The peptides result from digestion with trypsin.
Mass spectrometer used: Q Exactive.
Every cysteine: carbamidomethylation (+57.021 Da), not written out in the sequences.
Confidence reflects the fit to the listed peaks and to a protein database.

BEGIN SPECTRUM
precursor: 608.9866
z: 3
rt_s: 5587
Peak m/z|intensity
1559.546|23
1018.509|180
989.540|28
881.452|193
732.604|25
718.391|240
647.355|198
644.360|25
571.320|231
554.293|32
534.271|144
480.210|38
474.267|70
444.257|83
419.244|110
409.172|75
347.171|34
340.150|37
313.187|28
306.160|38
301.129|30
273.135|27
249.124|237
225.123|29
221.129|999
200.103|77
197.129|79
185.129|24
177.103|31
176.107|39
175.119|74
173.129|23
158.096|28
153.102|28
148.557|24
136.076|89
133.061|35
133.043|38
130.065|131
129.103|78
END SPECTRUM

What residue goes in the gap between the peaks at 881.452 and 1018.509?
Gap: 137.057 | Match: histidine (H) | Residue mass: 137.059

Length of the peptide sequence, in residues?
Residue count: 15.

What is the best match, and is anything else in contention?
TFLAQFVHYFPPTTR (high)

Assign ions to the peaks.
221.129: a2
718.391: y6
249.124: b2
571.320: y5
881.452: y7
1018.509: y8
136.076: imm Y
200.103: internal AQ
175.119: y1
474.267: y4
347.171: internal AQF
301.129: internal HY
313.187: internal LAQ
273.135: internal HY-CO
185.129: internal LA

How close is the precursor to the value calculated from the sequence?
The error is +1.1 ppm relative to the theoretical m/z of 608.9859.

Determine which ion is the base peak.
The ion at m/z 221.129 is a2, corresponding to the first 2 residues (TF), charge 1+, minus CO.

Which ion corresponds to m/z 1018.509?
The peak at m/z 1018.509 comes from y8, that is, the last 8 residues (HYFPPTTR), charge 1+.